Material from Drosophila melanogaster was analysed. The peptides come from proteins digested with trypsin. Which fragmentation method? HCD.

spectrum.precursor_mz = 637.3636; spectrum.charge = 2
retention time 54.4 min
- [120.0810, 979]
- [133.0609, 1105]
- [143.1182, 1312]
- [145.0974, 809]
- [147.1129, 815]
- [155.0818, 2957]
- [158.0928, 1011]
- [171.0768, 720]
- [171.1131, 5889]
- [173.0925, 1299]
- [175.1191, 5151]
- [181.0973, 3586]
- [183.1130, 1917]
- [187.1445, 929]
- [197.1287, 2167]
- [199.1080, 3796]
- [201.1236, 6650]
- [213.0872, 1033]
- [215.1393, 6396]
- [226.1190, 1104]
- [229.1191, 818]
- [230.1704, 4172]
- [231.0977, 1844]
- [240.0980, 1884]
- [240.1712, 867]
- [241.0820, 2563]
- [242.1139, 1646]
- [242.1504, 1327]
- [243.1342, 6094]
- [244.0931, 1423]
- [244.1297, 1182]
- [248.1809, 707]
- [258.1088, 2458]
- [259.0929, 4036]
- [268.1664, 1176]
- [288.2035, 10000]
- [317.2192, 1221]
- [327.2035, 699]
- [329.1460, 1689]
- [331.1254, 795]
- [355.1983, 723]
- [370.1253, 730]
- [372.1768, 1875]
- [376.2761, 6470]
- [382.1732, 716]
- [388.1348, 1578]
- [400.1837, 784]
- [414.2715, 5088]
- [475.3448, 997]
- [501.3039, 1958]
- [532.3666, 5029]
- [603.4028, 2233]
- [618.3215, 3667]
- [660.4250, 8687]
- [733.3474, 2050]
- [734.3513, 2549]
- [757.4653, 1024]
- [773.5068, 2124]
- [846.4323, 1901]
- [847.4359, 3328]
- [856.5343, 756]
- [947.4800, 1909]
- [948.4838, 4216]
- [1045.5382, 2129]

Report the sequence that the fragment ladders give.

From precursor m/z 637.3636 and charge 2+, the neutral mass comes to 1272.713 Da.

y series from the C-terminal end, starting value H2O + H+ (19.018):
y1 376.2761: +357.2583 = K(+229.16)
y2 475.3448: +99.0687 = V
y3 532.3666: +57.0218 = G
y4 603.4028: +71.0362 = A
y5 660.4250: +57.0222 = G
y6 773.5068: +113.0818 = L/I
MH+ - last y ion: 500.21 = an open gap

In the b series, reading runs from the N-terminus and begins at a proton (1.007):
b2 243.1342: +242.1269 = tentatively E + L/I, order unknown
b3 372.1768: +129.0426 = E

From b 372.1768, y 773.5068 and the neutral mass: 129.04 = E

Together the steps give (242.1269 Da)EELGAGVK(+229.16), with each open stretch written as its mass. Read L as L or I.

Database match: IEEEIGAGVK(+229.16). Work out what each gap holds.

242.1269 Da is IE, whose residues add up to 242.127.
Whole peptide: calculated 1272.713 Da, measured 1272.713.

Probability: 99%
Matched peaks: 215.1393 -> a2, 230.1704 -> whole tag, 242.1504 -> int(IGA), 243.1342 -> b2, 370.1253 -> int(EEE-H2O), 372.1768 -> b3, 376.2761 -> y1, 388.1348 -> int(EEE), 475.3448 -> y2, 532.3666 -> y3, 603.4028 -> y4, 660.4250 -> y5, 773.5068 -> y6